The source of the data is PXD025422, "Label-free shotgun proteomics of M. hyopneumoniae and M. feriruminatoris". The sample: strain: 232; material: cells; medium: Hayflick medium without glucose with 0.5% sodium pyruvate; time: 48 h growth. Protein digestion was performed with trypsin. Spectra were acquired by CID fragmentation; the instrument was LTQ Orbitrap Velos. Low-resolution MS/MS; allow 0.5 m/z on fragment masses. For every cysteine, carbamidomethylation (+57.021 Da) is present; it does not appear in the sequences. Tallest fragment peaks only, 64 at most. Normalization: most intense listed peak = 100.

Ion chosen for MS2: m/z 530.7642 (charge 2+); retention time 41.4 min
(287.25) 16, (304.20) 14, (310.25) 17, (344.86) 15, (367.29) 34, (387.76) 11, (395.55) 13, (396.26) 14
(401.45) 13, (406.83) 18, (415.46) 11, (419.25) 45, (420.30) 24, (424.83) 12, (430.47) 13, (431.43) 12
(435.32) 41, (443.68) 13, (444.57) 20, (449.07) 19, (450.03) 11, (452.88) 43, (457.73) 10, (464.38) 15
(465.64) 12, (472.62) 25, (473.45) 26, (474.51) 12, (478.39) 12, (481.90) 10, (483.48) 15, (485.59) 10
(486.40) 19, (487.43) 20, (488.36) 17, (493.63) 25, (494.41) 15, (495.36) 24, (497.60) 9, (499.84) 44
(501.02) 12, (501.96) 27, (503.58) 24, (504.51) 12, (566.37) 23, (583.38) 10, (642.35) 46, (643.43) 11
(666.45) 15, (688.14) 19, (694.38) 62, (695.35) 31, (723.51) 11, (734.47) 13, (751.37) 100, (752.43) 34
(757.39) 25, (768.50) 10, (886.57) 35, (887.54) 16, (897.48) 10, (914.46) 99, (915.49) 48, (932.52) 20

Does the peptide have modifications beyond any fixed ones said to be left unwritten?
No, there is none to report.

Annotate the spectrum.
310.25 -> y2, 367.29 -> y3, 495.36 -> y4, 642.35 -> y5, 757.39 -> y6, 304.20 -> b2, 419.25 -> b3, 566.37 -> b4, 694.38 -> b5, 751.37 -> b6, 914.46 -> b7, 287.25 -> b2-NH3, 897.48 -> b7-NH3, 643.43 -> y5 M+1, 695.35 -> b5 M+1, 752.43 -> b6 M+1, 915.49 -> b7 M+1

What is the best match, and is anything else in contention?
FRDFQGYK (confidence 99%)

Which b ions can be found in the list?
b2, b3, b4, b5, b6 and b7.

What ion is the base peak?
For m/z 751.37, the assignment is b6: the first 6 residues (FRDFQG), charge 1+.

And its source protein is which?
Large ribosomal subunit protein uL3 (rplC, Q601L5, Mesomycoplasma hyopneumoniae), residues 82 to 89.

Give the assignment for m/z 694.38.
m/z 694.38 is identified as b5, representing the first 5 residues (FRDFQ), charge 1+.